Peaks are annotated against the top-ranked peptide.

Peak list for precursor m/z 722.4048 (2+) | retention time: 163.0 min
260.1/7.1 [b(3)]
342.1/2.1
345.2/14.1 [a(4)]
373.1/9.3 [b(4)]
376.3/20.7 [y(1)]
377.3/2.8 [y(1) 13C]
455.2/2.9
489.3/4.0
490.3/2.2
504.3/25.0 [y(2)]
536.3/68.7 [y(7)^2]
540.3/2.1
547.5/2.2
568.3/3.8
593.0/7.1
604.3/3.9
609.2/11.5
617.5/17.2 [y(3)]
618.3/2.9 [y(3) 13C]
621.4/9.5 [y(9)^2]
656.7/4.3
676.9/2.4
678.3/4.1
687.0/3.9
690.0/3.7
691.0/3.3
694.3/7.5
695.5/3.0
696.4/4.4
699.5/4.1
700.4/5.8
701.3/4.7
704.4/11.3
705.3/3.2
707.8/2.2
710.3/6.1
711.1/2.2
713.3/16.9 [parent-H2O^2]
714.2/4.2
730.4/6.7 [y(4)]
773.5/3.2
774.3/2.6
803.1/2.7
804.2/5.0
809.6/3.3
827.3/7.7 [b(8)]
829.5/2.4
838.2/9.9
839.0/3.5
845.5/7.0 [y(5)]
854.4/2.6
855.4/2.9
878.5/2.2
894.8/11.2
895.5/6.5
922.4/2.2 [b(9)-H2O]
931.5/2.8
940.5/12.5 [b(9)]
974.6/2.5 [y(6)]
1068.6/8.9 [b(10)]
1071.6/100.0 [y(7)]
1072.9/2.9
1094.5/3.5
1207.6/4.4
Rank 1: AMGLPEDLIQK(tmt) - secure
Mods: a TMT 6/10/11-plex tag on K11
Molecular formula: C61[13C]4H111N14[15N]O19S
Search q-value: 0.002
From protein: Fatty acid-binding protein, liver (Fabp1, P02692)
Protein positions: 21-31
Organism: Rattus norvegicus
Observed mass: 1442.795 Da

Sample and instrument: The material is from Rattus norvegicus. Recorded for this sample: strain: Han Wistar (RjHan:WI); time: 12 weeks on diet; diet: CDAA and CSAA animals mixed in one TMT plex. Cleaved with trypsin. Fragmentation by CID; spectra measured on Orbitrap Fusion Lumos. Fragment masses are of low resolution, good to about 0.5 m/z.